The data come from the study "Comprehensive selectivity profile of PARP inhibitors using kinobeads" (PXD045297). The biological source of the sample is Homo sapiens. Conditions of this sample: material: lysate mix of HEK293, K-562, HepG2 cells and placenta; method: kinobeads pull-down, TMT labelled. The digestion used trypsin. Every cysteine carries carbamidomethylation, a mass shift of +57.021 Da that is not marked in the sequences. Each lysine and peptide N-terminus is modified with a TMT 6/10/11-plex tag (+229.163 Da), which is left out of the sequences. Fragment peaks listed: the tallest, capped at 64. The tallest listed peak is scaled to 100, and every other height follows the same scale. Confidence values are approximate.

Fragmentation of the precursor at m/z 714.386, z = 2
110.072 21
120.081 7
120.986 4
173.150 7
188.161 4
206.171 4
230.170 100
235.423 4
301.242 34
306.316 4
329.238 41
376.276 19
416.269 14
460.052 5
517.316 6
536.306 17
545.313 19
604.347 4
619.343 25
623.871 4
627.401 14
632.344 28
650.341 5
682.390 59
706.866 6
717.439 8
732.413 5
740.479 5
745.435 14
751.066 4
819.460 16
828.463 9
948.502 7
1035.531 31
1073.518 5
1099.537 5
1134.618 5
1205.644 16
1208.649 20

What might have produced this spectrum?
  VSESLM[+15.9949]CK [0.99]

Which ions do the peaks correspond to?
mz,ion
230.170,cleaved tag
301.242,a1
329.238,b1
376.276,y1
416.269,b2
517.316,a3
536.306,y2
545.313,b3
604.347,a4
619.343,y3-CH4SO
632.344,b4
682.390,precursor-CH4SO++
717.439,a5
745.435,b5
819.460,y5-CH4SO
828.463,b6-CH4SO
948.502,y6-CH4SO
1035.531,y7-CH4SO
1099.537,y7

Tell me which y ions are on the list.
y1, y2 and y7.

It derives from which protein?
Tyrosine-protein kinase Lyn (LYN, P07948), residues 375 to 382.

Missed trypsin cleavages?
No, none.

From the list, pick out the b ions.
b1, b2, b3, b4 and b5.